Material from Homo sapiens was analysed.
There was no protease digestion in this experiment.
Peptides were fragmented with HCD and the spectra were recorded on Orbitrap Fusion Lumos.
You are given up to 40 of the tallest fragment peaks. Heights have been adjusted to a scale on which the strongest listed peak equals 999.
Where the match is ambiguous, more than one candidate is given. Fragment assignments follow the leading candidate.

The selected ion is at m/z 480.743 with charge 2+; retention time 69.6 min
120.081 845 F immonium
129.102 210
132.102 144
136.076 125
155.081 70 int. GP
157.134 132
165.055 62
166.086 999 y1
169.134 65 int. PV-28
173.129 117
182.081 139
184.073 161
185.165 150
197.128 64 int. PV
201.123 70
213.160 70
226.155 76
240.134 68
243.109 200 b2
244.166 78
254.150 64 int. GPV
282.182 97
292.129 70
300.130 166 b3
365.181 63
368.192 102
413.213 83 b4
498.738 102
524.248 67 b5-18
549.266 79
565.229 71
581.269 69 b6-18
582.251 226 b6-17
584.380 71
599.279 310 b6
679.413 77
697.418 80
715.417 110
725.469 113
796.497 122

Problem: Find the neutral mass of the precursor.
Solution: It comes to 959.471 Da, via (m/z − 1.00728) × 2.

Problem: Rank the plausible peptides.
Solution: NQGLEGPVF
Confidence: 0.99

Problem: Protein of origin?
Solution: Protein ERGIC-53 (LMAN1, P49257), residues 130 to 138.

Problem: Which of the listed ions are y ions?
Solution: y1.

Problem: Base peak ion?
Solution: At m/z 166.086: y1, corresponding to the last residue (F), charge 1+.